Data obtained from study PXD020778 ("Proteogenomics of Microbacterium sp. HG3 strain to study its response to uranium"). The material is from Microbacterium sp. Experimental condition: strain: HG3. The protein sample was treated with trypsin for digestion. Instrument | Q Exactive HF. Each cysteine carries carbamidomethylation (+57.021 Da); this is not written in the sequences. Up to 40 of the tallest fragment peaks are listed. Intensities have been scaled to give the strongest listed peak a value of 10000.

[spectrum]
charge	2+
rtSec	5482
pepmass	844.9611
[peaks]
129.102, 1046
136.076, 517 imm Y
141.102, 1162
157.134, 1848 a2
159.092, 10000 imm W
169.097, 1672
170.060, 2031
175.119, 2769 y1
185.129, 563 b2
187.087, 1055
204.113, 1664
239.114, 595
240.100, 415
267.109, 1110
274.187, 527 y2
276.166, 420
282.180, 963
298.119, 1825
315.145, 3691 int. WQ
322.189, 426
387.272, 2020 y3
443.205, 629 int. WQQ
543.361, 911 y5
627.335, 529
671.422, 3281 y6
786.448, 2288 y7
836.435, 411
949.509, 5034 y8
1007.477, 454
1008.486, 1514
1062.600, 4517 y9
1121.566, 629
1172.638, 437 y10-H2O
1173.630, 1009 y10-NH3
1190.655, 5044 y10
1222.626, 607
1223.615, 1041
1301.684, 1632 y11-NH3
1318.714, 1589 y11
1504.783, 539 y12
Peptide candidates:
* AIWQQLYDQGVLVR	near certain, 99%
PTMs: none
Monoisotopic mass: 1687.9046 Da
Bonds covered: 11 of 13
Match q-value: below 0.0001
Neutral mass: 1687.908 Da